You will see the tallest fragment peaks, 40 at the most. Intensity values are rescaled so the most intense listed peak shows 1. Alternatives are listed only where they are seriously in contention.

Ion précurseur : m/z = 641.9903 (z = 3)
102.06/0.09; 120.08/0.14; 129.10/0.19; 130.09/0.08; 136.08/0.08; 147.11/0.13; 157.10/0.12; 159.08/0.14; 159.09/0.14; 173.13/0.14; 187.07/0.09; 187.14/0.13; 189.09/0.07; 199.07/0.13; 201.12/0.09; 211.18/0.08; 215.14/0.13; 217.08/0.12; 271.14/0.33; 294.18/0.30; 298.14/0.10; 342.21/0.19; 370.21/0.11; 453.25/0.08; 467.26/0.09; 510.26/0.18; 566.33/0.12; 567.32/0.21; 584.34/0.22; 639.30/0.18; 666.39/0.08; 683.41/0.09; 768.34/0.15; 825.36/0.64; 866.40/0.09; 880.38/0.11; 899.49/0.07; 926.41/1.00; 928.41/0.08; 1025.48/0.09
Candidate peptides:
- VGNVTLVDTVTGEESEFK (prob. 0.99)
Monoisotopic mass: 1922.9473 Da
Precursor mass error: +0.9 ppm
Backbone bonds with an ion: 13 of 17
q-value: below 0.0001
Taxon: Bacillus subtilis
Neutral mass: 1922.949 Da
Assignments: 147.11 [y1], 294.18 [y2], 510.26 [y4], 639.30 [y5], 768.34 [y6], 825.36 [y7], 926.41 [y8], 1025.48 [y9], 157.10 [b2], 271.14 [b3], 370.21 [b4], 584.34 [b6], 683.41 [b7], 899.49 [b9], 130.09 [y1-NH3], 453.25 [b5-H2O], 566.33 [b6-H2O], 567.32 [b6-NH3], 666.39 [b7-NH3], 129.10 [a2], 342.21 [a4], 159.08 [int. TG], 173.13 [int. VT-CO], 187.07 [int. GE], 187.14 [int. TL-CO], 189.09 [int. DT-CO], 199.07 [int. DT-H2O], 201.12 [int. VT], 215.14 [int. TL], 217.08 [int. DT], 102.06 [imm. E], 120.08 [imm. F]

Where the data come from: organism=Bacillus subtilis subsp. subtilis str. 168. Sample details: strain: 168. Digested with trypsin. The measurements were made on Q Exactive.